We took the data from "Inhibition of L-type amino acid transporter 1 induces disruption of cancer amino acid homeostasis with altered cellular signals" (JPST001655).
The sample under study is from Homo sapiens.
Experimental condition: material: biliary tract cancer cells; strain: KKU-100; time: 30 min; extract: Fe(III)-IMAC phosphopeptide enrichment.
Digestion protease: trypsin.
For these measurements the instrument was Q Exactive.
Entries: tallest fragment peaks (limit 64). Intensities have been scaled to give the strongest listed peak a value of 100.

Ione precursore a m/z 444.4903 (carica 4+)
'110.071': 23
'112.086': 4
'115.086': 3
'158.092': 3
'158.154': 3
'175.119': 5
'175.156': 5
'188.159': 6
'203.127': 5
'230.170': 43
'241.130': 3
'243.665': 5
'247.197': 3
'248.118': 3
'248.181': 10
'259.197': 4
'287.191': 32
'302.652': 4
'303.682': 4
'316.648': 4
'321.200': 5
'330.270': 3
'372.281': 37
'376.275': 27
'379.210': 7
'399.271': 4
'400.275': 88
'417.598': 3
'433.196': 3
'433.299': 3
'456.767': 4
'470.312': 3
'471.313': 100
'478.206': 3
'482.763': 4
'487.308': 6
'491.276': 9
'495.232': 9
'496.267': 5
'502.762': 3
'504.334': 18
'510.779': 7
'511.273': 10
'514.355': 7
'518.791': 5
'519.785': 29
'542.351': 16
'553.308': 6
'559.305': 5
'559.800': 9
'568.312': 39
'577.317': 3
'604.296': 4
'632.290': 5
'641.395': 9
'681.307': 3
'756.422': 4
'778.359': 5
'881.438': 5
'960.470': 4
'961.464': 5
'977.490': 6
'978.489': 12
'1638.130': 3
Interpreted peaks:
110.07 imm H
112.09 imm R-17
230.17 whole tag
259.20 a1
287.19 b1
321.20 y3^2+
372.28 a2
376.28 y1
400.28 b2
456.77 y5^2+
471.31 b3
487.31 y2-17
491.28 y6-98^2+
504.33 y2
514.36 a4
518.79 b9-98^2+
519.79 y7-98^2+
542.35 b4
568.31 y8-98^2+
641.40 y3
756.42 y4
Proposed peptide: [TMT6plex]-GLAAPGS[Phospho]RDHQK[TMT6plex]
Est. probability: 99%
Formula: C67[13C]8H126N21[15N]2O24P | Bonds covered: 9 of 11 | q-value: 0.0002 | Protein: Transmembrane protein 41B (TMEM41B, Q5BJD5) | Location: 29-40 | Protein's organism: Homo sapiens | Order taken from the database: P5-S7